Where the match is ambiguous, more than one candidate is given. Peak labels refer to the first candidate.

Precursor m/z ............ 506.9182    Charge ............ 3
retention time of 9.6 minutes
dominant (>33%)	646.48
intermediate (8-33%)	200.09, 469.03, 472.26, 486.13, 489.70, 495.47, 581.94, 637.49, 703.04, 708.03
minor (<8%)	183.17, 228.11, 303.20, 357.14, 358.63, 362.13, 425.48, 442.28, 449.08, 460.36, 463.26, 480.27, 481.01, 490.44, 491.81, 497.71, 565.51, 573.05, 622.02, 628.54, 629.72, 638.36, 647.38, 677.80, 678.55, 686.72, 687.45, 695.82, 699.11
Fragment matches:
- 303.20: y6^2+
- 460.36: y9^2+ +GKE
- 581.94: y11^2+ +NE
- 646.48: y12^2+ +E
- 703.04: y13^2+ +L
- 469.03: y13^3+
- 228.11: b2 +NL
- 686.72: b13^2+
- 472.26: y5-H2O
- 637.49: y12-H2O^2+
- 200.09: a2
Rank 1: NLENEGKEDKASGK (0.99)
PTMs: none; Formula: C61H103N19O26; Protein's organism: Staphylococcus aureus; Observed mass: 1517.733 Da; Stretches of unproven order: N4-E5, G6-E8, D9-G13

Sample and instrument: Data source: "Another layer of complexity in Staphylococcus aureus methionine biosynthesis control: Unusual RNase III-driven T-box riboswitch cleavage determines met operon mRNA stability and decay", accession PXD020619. The specimen is from Staphylococcus aureus subsp. aureus str. Newman. The sample: strain: Newman; material: cells; medium: chemically defined medium without methionine; treatment: methionine addition after methionine deprivation; dose: 10 mM methionine; time: 240 min after methionine addition; method: Orbitrap Elite, label-free. Enzymatic digestion was performed using trypsin. Which fragmentation method? CID. Fragments were measured at unit resolution, so match them within 0.5 m/z.